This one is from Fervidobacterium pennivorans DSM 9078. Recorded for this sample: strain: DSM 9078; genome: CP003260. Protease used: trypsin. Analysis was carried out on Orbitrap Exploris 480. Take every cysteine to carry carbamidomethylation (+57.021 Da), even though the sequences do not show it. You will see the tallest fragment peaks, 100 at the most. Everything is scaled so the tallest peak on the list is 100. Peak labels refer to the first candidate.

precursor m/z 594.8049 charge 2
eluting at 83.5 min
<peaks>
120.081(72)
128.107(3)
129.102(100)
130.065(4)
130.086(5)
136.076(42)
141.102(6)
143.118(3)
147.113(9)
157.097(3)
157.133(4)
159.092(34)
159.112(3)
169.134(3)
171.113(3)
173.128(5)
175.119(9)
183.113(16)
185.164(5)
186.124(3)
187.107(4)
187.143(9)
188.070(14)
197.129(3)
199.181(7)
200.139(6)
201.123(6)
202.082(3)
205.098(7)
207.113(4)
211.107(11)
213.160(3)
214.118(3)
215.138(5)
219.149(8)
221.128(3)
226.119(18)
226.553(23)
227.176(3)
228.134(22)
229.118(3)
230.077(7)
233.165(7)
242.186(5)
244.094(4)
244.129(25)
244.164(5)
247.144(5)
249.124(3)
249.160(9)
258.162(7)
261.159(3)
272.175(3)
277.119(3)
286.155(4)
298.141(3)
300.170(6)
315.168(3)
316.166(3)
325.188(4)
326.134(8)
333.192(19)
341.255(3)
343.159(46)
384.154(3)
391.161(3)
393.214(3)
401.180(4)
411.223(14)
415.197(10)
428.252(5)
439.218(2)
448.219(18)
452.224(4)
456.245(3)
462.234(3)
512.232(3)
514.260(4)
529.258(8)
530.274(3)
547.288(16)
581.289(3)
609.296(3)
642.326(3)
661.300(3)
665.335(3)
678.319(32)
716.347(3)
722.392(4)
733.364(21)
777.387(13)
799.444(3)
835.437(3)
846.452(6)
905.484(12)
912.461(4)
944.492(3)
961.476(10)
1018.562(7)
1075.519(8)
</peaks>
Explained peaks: 205.098: y1 | 333.192: y2 | 448.219: y3 | 547.288: y4 | 733.364: y5 | 846.452: y6 | 961.476: y7 | 1075.519: y8 | 228.134: b2 | 343.159: b3 | 456.245: b4 | 642.326: b5 | 316.166: y2-NH3 | 716.347: y5-NH3 | 529.258: y8-H2O++ | 211.107: b2-NH3 | 326.134: b3-NH3 | 439.218: b4-NH3 | 200.139: a2 | 315.168: a3 | 428.252: a4 | 401.180: WVD internal | 415.197: DLW internal | 159.092: immonium W
Peptide call: LNDLWVDKW, probability 99%
Calculated mass: 1187.5975 Da; Mass error: -1.9 ppm; Intensity explained: 30%; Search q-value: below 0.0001; Source protein: nicotinate phosphoribosyltransferase (Ferpe_1087, H9UCE9); Residues whose order the peaks leave open: none